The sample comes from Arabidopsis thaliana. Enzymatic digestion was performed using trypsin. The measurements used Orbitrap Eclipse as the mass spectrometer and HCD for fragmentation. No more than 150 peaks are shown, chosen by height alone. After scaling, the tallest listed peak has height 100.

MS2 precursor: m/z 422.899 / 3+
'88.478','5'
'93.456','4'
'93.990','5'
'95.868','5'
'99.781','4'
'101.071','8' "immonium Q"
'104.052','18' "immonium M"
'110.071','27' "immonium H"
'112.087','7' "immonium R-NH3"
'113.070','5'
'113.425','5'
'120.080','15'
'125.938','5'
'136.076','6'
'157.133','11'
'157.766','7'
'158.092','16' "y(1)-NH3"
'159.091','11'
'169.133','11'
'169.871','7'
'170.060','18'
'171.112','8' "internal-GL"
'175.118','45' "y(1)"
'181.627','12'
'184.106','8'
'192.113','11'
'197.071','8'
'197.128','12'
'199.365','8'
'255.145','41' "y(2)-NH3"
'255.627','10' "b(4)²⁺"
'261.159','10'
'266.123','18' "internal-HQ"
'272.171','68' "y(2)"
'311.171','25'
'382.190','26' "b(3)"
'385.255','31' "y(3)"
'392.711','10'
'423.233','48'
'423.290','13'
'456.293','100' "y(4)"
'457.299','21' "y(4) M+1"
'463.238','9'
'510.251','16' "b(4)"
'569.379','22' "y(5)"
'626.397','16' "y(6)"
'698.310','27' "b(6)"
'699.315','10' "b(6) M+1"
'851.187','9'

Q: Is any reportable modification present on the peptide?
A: The answer is no.

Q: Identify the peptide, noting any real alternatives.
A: MLHQMGLALPR - 99%

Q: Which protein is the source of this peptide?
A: Flavonol 3-O-glucosyltransferase (UGT78D2, Q9LFJ8), residues 207 to 217 (not unique: other genes encoding it, 7).

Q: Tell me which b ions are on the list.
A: b3, b4 and b6.

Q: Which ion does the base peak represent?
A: The ion observed at m/z 456.293 is y(4). It represents the last 4 residues (ALPR), charge 1+.

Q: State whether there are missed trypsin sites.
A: Missed sites: 0.